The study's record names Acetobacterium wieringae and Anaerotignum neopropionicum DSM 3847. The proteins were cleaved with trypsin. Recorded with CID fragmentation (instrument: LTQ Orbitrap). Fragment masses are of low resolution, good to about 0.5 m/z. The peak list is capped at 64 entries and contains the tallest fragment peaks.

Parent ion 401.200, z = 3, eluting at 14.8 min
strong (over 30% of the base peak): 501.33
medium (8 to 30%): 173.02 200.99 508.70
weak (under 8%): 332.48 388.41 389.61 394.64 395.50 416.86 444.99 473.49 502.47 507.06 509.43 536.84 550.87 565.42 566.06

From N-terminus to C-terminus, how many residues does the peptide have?
Length: 10 residues.

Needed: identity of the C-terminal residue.
Residue: lysine (K).

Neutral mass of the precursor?
From (m/z − 1.00728) × 3 we get 1200.578 Da.

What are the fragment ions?
388.41 -> y6²⁺, 444.99 -> y7²⁺ +I, 200.99 -> b2 +TV, 173.02 -> a2, 501.33 -> y4 or y8²⁺

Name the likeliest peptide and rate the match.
{"TVIINC[+57.0215]HGC[+57.0215]K": "99%"}

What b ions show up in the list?
b2.

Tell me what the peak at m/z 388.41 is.
m/z: 388.41 | Ion: y6²⁺ | Description: the last 6 residues (NCHGCK), charge 2+